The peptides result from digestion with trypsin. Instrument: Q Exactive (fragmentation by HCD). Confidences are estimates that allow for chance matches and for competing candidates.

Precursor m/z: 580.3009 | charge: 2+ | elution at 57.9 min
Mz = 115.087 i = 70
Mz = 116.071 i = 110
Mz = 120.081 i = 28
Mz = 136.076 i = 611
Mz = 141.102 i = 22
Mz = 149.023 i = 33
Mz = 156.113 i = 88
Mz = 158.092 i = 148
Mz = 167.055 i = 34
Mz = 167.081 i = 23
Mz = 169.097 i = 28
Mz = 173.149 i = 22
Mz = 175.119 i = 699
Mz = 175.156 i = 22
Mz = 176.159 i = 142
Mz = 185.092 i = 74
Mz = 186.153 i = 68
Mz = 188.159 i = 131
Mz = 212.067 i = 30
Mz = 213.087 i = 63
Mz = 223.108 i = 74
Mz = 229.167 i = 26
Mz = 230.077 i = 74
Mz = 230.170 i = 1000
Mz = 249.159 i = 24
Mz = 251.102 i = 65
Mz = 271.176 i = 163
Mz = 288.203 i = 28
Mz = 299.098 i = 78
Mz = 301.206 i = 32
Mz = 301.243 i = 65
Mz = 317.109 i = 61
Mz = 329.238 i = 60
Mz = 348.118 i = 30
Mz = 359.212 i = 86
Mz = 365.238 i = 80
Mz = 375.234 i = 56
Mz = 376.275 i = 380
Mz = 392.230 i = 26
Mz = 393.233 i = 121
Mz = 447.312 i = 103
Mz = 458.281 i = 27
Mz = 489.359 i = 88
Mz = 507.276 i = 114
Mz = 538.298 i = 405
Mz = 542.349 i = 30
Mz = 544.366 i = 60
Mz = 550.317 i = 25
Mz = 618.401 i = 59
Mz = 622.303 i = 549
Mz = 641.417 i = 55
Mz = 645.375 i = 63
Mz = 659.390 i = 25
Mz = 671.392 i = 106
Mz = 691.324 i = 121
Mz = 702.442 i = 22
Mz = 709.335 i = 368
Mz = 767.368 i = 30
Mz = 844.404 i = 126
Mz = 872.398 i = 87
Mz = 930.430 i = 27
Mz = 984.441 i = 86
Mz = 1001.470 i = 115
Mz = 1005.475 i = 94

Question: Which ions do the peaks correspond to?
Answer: 175.12 [y1 +R] | 288.20 [y2 +L] | 538.30 [y4 +SY] | 767.37 [y6 +ND] | 393.23 [b1 +(+229.16)-Y] | 507.28 [b2 +N] | 622.30 [b3 +D] | 709.34 [b4 +S] | 872.40 [b5 +Y] | 158.09 [y1-NH3] | 271.18 [y2-NH3] | 691.32 [b4-H2O] | 365.24 [a1] | 844.40 [a5] | 223.11 [internal-SY-CO] | 230.08 [internal-ND] | 251.10 [internal-SY] | 299.10 [internal-NDS-H2O] | 317.11 [internal-NDS] | 136.08 [immonium Y] | 230.17 [tag ion]

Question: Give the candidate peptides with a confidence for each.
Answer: (+229.16)-YNDSYLR 0.95

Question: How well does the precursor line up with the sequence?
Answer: Expected m/z 580.3009; deviation 0.0 ppm.

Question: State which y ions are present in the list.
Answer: y1, y2, y4 and y6.

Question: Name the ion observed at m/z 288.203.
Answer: Peak m/z 288.203 -> y2: the last 2 residues (LR), charge 1+.

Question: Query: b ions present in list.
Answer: b1, b2, b3, b4 and b5.